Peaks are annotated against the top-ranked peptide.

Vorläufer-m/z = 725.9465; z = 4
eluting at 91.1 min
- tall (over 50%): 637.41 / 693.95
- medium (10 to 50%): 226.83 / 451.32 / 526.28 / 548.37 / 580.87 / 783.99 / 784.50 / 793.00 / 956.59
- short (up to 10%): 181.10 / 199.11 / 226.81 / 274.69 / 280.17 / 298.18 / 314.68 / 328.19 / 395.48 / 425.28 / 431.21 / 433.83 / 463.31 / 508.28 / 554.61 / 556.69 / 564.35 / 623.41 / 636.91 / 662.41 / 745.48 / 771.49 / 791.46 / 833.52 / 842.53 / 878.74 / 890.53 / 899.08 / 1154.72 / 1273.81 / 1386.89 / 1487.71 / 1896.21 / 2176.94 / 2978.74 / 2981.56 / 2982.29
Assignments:
451.32	y1+ +K(+304.21)
548.37	y2+ +P
274.69	y2++
662.41	y3+ +N
791.46	y4+ +E
890.53	y5+ +V
580.87	b6++
1273.81	b7+ +L
637.41	b7++
1386.89	b8+ +L
693.95	b8++
793.00	b10++ +PT
842.53	b11++ +V
899.08	b12++ +L
956.59	b13++ +D
783.99	b10-H2O++
784.50	b10-NH3++
833.52	b11-H2O++
181.10	internal-PT-H2O
199.11	internal-PT
280.17	internal-PTV-H2O
298.18	internal-PTV
328.19	internal-VLD
526.28	internal-PTVLD
Top hit: (+304.21)-LK(+304.21)D(-18.01)GVGLLPTVLDVVENPK(+304.21) (highly likely)
PTMs: a TMTpro tag on the N-terminus, a TMTpro tag on K2, dehydration on D3 and a TMTpro tag on K19 | Formula: C115[13C]21H229N25[15N]6O36 | Intensity explained: 81% | Bonds covered: 12 of 18 | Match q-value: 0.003

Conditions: Enzyme: trypsin. Tandem mass spectra were obtained on Orbitrap Fusion Lumos.